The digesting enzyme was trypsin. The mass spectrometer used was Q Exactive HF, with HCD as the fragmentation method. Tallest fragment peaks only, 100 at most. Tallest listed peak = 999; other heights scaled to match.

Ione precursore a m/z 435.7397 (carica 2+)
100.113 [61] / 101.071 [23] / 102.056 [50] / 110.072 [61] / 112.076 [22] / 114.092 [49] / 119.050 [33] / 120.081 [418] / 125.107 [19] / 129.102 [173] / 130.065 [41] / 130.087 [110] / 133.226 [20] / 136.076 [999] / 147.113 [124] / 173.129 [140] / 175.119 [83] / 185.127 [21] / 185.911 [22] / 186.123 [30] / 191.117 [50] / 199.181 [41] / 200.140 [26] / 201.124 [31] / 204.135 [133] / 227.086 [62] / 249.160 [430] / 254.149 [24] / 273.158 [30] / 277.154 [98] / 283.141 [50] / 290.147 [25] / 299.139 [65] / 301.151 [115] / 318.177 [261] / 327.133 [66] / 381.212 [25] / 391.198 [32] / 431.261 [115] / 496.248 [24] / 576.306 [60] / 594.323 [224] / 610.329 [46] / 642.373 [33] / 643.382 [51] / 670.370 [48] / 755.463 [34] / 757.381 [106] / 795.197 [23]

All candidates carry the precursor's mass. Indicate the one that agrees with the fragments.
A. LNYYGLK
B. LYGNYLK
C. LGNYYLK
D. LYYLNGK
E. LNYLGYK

The answer is D.

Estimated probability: 99%
Peak identities:
y1-H2O: 129.102
y1-NH3: 130.087
imm Y: 136.076
y1: 147.113
y2-H2O: 186.123
y2: 204.135
a2: 249.160
b2: 277.154
internal YY-CO: 299.139
y3-NH3: 301.151
y3: 318.177
internal YY: 327.133
internal YLN: 391.198
y4: 431.261
y5: 594.323
y6: 757.381